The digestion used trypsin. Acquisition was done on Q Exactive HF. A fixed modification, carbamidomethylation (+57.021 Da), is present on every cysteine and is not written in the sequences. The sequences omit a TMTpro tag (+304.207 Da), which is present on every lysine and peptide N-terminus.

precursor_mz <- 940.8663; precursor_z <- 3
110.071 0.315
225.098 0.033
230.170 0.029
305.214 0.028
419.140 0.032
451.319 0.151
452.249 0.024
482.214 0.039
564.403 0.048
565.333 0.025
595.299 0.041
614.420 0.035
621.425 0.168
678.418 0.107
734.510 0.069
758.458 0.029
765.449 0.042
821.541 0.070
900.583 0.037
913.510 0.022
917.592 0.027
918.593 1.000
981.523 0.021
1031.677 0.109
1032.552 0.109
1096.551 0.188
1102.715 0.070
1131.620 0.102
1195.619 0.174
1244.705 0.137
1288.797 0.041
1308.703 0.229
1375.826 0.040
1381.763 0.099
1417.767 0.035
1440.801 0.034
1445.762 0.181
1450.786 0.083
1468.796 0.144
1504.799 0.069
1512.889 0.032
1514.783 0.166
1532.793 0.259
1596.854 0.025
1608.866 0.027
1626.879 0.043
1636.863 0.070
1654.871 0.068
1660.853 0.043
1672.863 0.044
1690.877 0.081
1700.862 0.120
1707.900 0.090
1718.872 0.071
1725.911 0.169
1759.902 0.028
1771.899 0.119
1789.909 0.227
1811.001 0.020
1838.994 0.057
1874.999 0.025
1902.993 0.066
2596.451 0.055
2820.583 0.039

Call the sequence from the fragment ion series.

Given a precursor m/z of 940.8663 and a charge of 3+, the neutral mass equals 2819.577 Da.

y series from the C-terminal end, starting value H2O + H+ (19.018):
y1 451.319: +432.301 = K(+304.21)
y2 564.403: +113.084 = L/I
y3 621.425: +57.022 = G
y4 734.510: +113.085 = L/I
y5 821.541: +87.031 = S
y6 918.593: +97.052 = P
y7 1031.677: +113.084 = L/I
y8 1102.715: +71.038 = A
y9 1288.797: +186.082 = W
y10 1375.826: +87.029 = S
y11 1512.889: +137.063 = H
From the final y ion to the whole peptide (MH+): 1307.70 = a gap, left open

b ladder as read from the N-terminus, with a proton (1.007) as the base:
b1 452.249: +451.242 = M(+15.99) with the terminal +304.21
b2 565.333: +113.084 = L/I
b3 678.418: +113.085 = L/I
b4 765.449: +87.031 = S
b6 981.523: +216.074 = a gap, perhaps D + T, or E + S
b7 1096.551: +115.028 = D
b8 1195.619: +99.068 = V
b9 1308.703: +113.084 = L/I
b10 1445.762: +137.059 = H
b11 1532.793: +87.031 = S
b12 1718.872: +186.079 = W
b13 1789.909: +71.037 = A
b14 1902.993: +113.084 = L/I

Together the steps give M[Oxidation]LLS(216.074 Da)DVLHSWALPSLGLK, with each open stretch written as its mass. Leu and Ile weigh the same, so both are written L.

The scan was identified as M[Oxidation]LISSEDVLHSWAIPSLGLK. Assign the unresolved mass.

The gap of 216.074 is SE, calculated 216.075.
Peptide mass: 2819.575 Da (calculated).

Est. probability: 0.99
Assigned peaks: {"918.593": "y6", "110.071": "imm H", "1532.793": "b11", "1308.703": "b9", "1789.909": "b13", "1096.551": "b7", "1445.762": "b10", "1195.619": "b8", "1725.911": "b13-CH4SO", "621.425": "y3", "1514.783": "b11-H2O", "451.319": "y1", "1468.796": "b11-CH4SO", "1244.705": "b9-CH4SO", "1700.862": "b12-H2O", "1771.899": "b13-H2O", "1032.552": "b7-CH4SO", "1031.677": "y7", "678.418": "b3", "1131.620": "b8-CH4SO", "1381.763": "b10-CH4SO", "1690.877": "a12", "1718.872": "b12", "1102.715": "y8", "821.541": "y5", "734.510": "y4", "1504.799": "a11", "1654.871": "b12-CH4SO", "1902.993": "b14", "1838.994": "b14-CH4SO", "564.403": "y2", "765.449": "b4", "1288.797": "y9", "1375.826": "y10", "2820.583": "parent", "482.214": "internal HSWA", "900.583": "y6-H2O", "1417.767": "a10", "614.420": "b3-CH4SO", "225.098": "internal HS", "1512.889": "y11", "419.140": "internal SSED", "305.214": "whole tag", "1874.999": "a14", "565.333": "b2", "452.249": "b1", "981.523": "b6"}